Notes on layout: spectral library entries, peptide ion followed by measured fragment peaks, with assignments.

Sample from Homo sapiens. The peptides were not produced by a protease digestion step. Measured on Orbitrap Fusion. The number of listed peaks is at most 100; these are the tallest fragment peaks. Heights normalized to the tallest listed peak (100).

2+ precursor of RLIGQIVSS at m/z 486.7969
84.04 (6.43) (immonium Q-NH3)
84.08 (4.41)
86.10 (39.48) (immonium L/I)
101.07 (4.82) (immonium Q)
104.05 (1.40)
106.05 (5.91) (y1)
110.07 (8.01)
118.09 (5.36)
120.08 (2.68)
129.10 (5.51)
132.10 (1.29)
136.08 (1.23)
143.12 (1.59)
157.06 (1.82)
157.13 (1.17)
159.11 (1.35) (int(VS-CO))
169.13 (12.30)
173.13 (5.91)
173.49 (2.17)
175.07 (6.20) (y2-H2O)
183.08 (1.48)
185.17 (3.28) (int(IV-CO))
187.11 (4.09) (int(VS))
193.08 (26.46) (y2)
197.13 (1.11)
199.11 (1.51)
201.12 (2.73)
209.10 (2.30)
213.16 (2.38) (int(IV))
217.14 (9.03)
219.13 (1.83)
225.10 (1.20)
225.17 (2.73)
227.10 (2.16)
229.12 (1.34)
245.13 (4.97)
253.17 (1.22) (b2-NH3)
256.13 (1.43)
270.19 (1.49) (b2)
274.14 (1.12) (y3-H2O)
284.68 (1.44) (b5^2)
292.15 (3.01) (y3)
299.17 (1.20) (int(IGQ))
326.18 (1.85)
344.18 (4.99)
371.17 (1.95)
376.76 (1.47)
383.28 (3.68) (b3)
399.20 (4.99)
405.23 (1.16) (y4)
413.22 (1.19)
440.30 (8.04) (b4)
457.33 (7.97)
509.28 (2.00)
512.25 (1.67)
522.23 (1.55)
523.34 (3.01)
526.30 (1.45)
540.24 (1.52)
540.36 (13.76) (a5)
551.33 (3.91) (b5-NH3)
568.36 (49.17) (b5)
581.31 (1.56)
581.64 (1.17)
611.28 (2.49)
627.38 (3.48)
628.39 (7.12)
636.42 (4.51)
641.33 (1.34)
653.45 (39.04) (a6)
661.33 (2.95)
668.41 (2.55)
671.37 (1.31)
677.32 (1.85)
680.46 (1.13)
681.44 (70.17) (b6)
710.35 (1.11)
728.36 (27.44)
735.49 (1.89)
742.41 (4.80)
752.52 (19.64) (a7)
761.41 (3.56)
771.44 (3.02)
774.42 (6.35)
780.51 (100.00) (b7)
788.43 (1.40)
815.39 (1.62)
839.55 (1.67) (a8)
843.38 (2.36)
849.53 (3.33) (b8-H2O)
854.48 (2.58)
855.49 (5.83)
859.40 (5.33)
867.54 (33.69) (b8)
926.43 (3.42)
936.56 (15.93)
944.45 (1.93)
954.47 (6.93)
954.57 (4.95)
972.58 (22.49) (prec)
Est. probability: 99%

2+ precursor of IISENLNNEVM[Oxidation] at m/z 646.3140
102.05 (3.71) (immonium E)
129.10 (1.86)
146.58 (1.75)
146.59 (2.41)
146.59 (2.72)
146.60 (6.43)
146.62 (13.82)
146.62 (5.92)
146.63 (4.48)
146.64 (2.46)
146.64 (1.50)
149.03 (4.53)
157.13 (1.57)
166.05 (83.64) (y1)
183.11 (2.79)
199.18 (17.77) (a2)
200.14 (2.59) (int(NL-CO))
201.12 (4.71) (y2-CH4SO)
212.07 (1.47)
217.08 (4.43) (int(SE))
226.08 (1.81) (int(EN-H2O))
227.18 (11.05) (b2)
228.13 (4.07) (int(NL))
229.09 (2.92) (int(NN))
244.09 (4.59) (int(EN))
265.12 (26.68) (y2)
267.24 (1.68)
296.20 (1.53) (b3-H2O)
314.21 (2.41) (b3)
325.15 (1.54) (int(NEV-H2O))
331.12 (8.61) (int(SEN))
341.11 (2.30)
341.22 (1.51)
343.16 (2.50) (int(NEV))
358.14 (5.04) (int(NNE))
376.15 (3.37) (y3-H2O)
394.17 (2.43) (y3)
416.21 (2.03)
425.24 (2.19) (b4-H2O)
426.20 (2.49)
440.18 (1.90)
443.25 (2.92) (b4)
444.21 (7.11) (y4-CH4SO)
454.19 (1.55)
457.20 (3.00) (int(NNEV))
508.21 (5.34) (y4)
512.27 (1.85)
529.30 (1.71) (a5)
539.28 (2.81) (b5-H2O)
540.27 (2.15) (b5-NH3)
541.23 (1.81)
557.29 (11.11) (b5)
568.24 (1.67)
585.26 (3.44)
614.31 (2.11) (prec-CH4SO^2)
622.25 (20.72) (y5)
637.31 (7.26) (prec-H2O^2)
638.24 (1.79)
642.38 (1.53) (a6)
652.37 (2.94) (b6-H2O)
653.35 (3.16) (b6-NH3)
655.27 (1.94)
670.38 (21.22) (b6)
672.29 (1.59)
684.34 (1.46)
697.28 (1.59)
714.31 (1.75)
735.33 (3.96) (y6)
749.28 (1.50)
766.30 (1.51)
767.29 (2.49)
767.39 (2.82) (b7-NH3)
784.31 (4.64)
784.42 (8.36) (b7)
801.34 (5.09)
849.38 (4.85) (y7)
866.35 (2.32)
881.44 (4.60) (b8-NH3)
883.38 (2.54)
897.40 (2.08)
898.46 (8.84) (b8)
900.41 (3.03)
978.42 (2.97) (y8)
992.47 (3.14)
996.47 (1.71)
1009.50 (2.02) (b9-H2O)
1010.48 (11.34) (b9-NH3)
1013.49 (1.53)
1027.51 (43.38) (b9)
1048.43 (2.80) (y9-NH3)
1065.45 (8.19) (y9)
1091.54 (1.88)
1092.53 (5.08)
1108.56 (6.16) (b10-H2O)
1109.55 (27.34) (b10-NH3)
1126.57 (100.00) (b10)
1256.57 (7.89)
1274.60 (33.96)
1290.51 (11.22)
1291.63 (56.35) (prec)
Est. probability: 99%